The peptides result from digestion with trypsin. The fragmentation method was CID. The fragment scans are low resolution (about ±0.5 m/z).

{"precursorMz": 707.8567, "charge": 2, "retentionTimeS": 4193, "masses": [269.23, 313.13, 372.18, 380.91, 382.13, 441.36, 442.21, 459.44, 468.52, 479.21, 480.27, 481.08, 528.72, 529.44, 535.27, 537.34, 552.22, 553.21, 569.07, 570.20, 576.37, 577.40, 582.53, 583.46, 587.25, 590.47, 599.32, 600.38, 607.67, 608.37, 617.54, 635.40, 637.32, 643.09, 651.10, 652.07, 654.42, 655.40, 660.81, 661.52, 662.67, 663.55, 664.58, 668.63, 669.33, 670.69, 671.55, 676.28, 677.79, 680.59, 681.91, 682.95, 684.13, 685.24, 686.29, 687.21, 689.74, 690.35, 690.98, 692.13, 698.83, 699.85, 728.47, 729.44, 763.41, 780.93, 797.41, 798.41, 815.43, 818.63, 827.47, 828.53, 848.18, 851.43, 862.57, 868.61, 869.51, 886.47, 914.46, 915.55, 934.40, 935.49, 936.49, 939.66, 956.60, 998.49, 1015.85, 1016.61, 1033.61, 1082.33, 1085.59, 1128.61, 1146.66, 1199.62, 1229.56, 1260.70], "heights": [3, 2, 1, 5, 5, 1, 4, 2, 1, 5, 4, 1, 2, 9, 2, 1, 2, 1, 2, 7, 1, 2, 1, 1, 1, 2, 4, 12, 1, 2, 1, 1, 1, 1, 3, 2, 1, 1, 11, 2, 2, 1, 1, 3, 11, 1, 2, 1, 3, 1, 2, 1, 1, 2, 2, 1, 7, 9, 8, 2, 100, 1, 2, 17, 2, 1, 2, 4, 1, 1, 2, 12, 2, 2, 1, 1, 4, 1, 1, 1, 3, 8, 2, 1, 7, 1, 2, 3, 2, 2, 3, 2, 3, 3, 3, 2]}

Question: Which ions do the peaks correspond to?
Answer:
* 269.23 = y2 +NK[+8.0142]
* 529.44 = y4 +FL
* 600.38 = y5 +A
* 729.44 = y6 +E
* 828.53 = y7 +V
* 956.60 = y8 +Q
* 1085.59 = y9 +E
* 1199.62 = y10 +N
* 1033.61 = b9
* 1146.66 = b10 +L
* 442.21 = b4-NH3
* 570.20 = b5-NH3
* 669.33 = b6-NH3
* 798.41 = b7-NH3
* 869.51 = b8-NH3
* 1128.61 = b10-H2O
* 698.83 = prec-H2O++

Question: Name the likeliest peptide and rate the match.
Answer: QSNEQVEAFLNK[+8.0142]
Assignment confidence: 99%

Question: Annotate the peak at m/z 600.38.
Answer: m/z 600.38 corresponds to y5, i.e. the last 5 residues (AFLNK), charge 1+.

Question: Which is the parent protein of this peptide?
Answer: Uncharacterized protein (NWMN_2348, A0A0H3KAA6), residues 5 to 16.

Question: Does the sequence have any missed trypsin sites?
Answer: There are none.

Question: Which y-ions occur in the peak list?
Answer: y2, y4, y5, y6, y7, y8, y9 and y10.